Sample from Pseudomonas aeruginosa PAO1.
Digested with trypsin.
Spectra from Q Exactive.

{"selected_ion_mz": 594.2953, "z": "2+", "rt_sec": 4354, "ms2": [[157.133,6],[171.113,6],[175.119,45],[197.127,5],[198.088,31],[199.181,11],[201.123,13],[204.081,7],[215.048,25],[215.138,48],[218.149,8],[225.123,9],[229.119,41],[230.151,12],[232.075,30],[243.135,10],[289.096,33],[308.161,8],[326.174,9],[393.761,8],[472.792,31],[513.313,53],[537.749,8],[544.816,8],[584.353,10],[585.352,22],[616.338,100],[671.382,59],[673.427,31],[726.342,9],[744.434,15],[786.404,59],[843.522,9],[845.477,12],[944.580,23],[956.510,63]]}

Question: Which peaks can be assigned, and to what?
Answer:
- 175.119: y(1) +R
- 513.313: y(4) +PQL
- 584.353: y(5) +A
- 671.382: y(6) +S
- 786.404: y(7) +D
- 956.510: y(9) +GL
- 232.075: b(2) +AC(cam)
- 289.096: b(3) +G
- 204.081: a(2)
- 171.113: internal GL
- 201.123: internal LD-CO
- 229.119: internal LD

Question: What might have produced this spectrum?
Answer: AC(cam)GLDSAPQLR
How sure: near certain
Alternatives: -

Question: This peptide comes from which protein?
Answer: Phospho-2-dehydro-3-deoxyheptonate aldolase (PA2843, Q9I000), residues 215 to 225.

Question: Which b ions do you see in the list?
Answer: b2 and b3.

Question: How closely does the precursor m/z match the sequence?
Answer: Referenced to the computed m/z of 594.2955, the error is -0.3 ppm.

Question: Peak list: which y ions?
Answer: y1, y4, y5, y6, y7 and y9.